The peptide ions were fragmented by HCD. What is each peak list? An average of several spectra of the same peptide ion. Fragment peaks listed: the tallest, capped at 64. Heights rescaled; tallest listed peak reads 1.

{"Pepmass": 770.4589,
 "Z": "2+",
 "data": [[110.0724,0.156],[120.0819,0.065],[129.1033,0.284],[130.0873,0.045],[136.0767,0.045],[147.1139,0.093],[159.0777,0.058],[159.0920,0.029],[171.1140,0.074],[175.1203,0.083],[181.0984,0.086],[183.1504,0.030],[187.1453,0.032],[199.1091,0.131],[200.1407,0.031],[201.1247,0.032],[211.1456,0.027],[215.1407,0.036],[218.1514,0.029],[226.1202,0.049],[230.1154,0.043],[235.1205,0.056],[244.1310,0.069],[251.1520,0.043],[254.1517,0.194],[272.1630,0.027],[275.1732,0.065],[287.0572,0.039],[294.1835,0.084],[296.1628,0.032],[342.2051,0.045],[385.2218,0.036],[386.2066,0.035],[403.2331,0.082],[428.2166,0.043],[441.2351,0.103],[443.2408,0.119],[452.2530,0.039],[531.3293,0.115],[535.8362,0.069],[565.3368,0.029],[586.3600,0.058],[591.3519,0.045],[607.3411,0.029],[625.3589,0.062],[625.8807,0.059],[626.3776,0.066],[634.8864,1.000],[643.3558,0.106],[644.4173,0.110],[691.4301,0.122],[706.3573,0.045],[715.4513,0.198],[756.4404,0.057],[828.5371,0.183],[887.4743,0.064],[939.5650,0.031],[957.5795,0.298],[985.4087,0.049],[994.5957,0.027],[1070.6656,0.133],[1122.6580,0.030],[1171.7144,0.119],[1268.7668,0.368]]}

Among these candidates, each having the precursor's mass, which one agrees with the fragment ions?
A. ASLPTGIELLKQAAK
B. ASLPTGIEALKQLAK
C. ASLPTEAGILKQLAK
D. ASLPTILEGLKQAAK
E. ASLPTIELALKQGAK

Result: E, ASLPTIELALKQGAK. b and y ions matched: 12 for A, 11 for B, 11 for C, 14 for D and 18 for E.

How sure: secure
Peak identities:
y1 +K 147.11
y2 +A 218.15
y3 +G 275.17
y4 +Q 403.23
y5 +K 531.33
y6 +L 644.42
y7 +A 715.45
y8 +L 828.54
y9 +E 957.58
y10 +I 1070.67
y10++ 535.84
y11 +T 1171.71
y11++ 586.36
y12 +P 1268.77
y12++ 634.89
y13++ +L 691.43
b2 +AS 159.08
b3 +L 272.16
y1-H2O 129.10
y1-NH3 130.09
y2-H2O 200.14
y2-NH3 201.12
y4-H2O 385.22
y4-NH3 386.21
y9-H2O 939.57
y12-H2O++ 625.88
y12-NH3++ 626.38
b3-H2O 254.15
b5-H2O 452.25
b6-H2O 565.34
int. PT-CO 171.11
int. PT-H2O 181.10
int. LP-CO 183.15
int. TI-CO 187.15
int. PT 199.11
int. LP 211.15
int. TI 215.14
int. PTIE 441.24
int. PTIELA 625.36